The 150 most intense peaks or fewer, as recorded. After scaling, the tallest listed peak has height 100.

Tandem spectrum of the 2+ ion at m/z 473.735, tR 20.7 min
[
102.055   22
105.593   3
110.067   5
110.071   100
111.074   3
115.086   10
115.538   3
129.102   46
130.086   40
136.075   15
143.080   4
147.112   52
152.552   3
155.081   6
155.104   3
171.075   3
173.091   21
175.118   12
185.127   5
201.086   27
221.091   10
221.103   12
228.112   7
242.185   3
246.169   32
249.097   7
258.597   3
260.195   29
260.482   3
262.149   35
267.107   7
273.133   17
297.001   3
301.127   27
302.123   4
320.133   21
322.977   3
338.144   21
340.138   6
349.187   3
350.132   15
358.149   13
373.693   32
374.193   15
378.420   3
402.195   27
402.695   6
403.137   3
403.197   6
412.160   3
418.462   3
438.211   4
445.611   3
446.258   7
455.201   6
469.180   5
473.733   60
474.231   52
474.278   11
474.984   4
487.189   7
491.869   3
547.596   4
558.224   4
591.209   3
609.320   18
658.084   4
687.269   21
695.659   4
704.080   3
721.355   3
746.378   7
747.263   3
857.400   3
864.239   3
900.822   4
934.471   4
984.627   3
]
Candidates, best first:
- AEHYGEIK	near certain
Modified residues: none; Formula: C42H63N11O14; Calculated monoisotopic mass: 945.4556 Da; Bond coverage: 7 of 7; Protein: Bm2195, isoform a (Bm2196, A0A1P6BTH6); Protein positions: 109-116; Stretches of unproven order: none
Interpreted peaks:
| m/z | ion |
|---|---|
| 102.055 | E immonium |
| 110.071 | H immonium |
| 111.074 | H immonium isotope |
| 129.102 | y1-H2O |
| 130.086 | y1-NH3 |
| 136.075 | Y immonium |
| 147.112 | y1 |
| 173.091 | a2 |
| 201.086 | b2 |
| 221.091 | int. YG |
| 242.185 | y2-H2O |
| 249.097 | int. EH-H2O |
| 260.195 | y2 |
| 267.107 | int. EH |
| 273.133 | int. HY-CO |
| 301.127 | int. HY |
| 320.133 | b3-H2O |
| 338.144 | b3 |
| 350.132 | int. YGE |
| 358.149 | int. HYG |
| 373.693 | y6 2+ |
| 374.193 | y6 2+ isotope |
| 438.211 | y7 2+ |
| 446.258 | y4 |
| 473.733 | precursor 2+ |
| 474.231 | precursor 2+ isotope |
| 487.189 | int. EHYG |
| 558.224 | b5 |
| 609.320 | y5 |
| 687.269 | b6 |
| 746.378 | y6 |

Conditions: Sampled organism(s): Brugia malayi. Sample details: material: whole worms; time: adult female; treatment: PNGase F deglycosylation in 18O water; extract: total tryptic peptides (no enrichment). The protease here was trypsin. The instrument was Q Exactive, and the fragmentation method was HCD.